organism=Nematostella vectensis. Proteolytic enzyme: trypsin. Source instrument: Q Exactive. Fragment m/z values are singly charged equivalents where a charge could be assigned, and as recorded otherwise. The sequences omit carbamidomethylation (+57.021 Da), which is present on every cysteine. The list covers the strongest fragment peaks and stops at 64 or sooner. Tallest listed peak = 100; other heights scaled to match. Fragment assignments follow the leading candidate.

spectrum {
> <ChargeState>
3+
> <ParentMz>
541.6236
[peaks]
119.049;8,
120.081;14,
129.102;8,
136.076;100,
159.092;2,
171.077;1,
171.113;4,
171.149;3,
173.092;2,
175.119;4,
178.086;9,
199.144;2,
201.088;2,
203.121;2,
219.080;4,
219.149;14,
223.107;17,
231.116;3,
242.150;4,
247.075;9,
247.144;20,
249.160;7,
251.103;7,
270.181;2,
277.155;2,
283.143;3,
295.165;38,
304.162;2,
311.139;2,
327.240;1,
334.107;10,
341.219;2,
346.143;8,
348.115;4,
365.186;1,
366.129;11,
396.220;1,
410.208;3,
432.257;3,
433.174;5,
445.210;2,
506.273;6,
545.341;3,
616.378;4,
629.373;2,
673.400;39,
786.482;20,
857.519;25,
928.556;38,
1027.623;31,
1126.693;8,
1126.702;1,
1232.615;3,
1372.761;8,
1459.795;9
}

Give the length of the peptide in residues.
It has 15 residues.

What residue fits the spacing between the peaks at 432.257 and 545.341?
The gap amounts to 113.084; the matching residue is leucine or isoleucine (L/I) at residue mass 113.084.

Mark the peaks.
136.076 (Y immonium) | 673.400 (y6) | 928.556 (y9) | 1027.623 (y10) | 857.519 (y8) | 786.482 (y7) | 223.107 (a2) | 366.129 (b3) | 334.107 (int. SDM) | 247.075 (int. DM) | 1459.795 (y14) | 1126.693 (y11) | 346.143 (int. DMV) | 1372.761 (y13) | 251.103 (b2) | 433.174 (int. SDMV) | 616.378 (y5) | 175.119 (y1) | 242.150 (int. VAA) | 348.115 (b3-H2O) | 171.113 (int. VA) | 219.080 (int. DM-CO) | 171.149 (int. VV-CO) | 432.257 (y3) | 545.341 (y4) | 231.116 (int. MV) | 270.181 (int. VVA) | 203.121 (int. MV-CO) | 629.373 (y12++) | 199.144 (int. VV) | 304.162 (y2) | 341.219 (int. VVAA) | 445.210 (int. DMVV)

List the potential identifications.
YSDMVVAAIGALKER, 0.99

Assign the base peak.
That peak, m/z 136.076, is Y immonium: the immonium ion of tyrosine.

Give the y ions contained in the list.
y1, y2, y3, y4, y5, y6, y7, y8, y9, y10, y11, y12, y13 and y14.

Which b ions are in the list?
b2 and b3.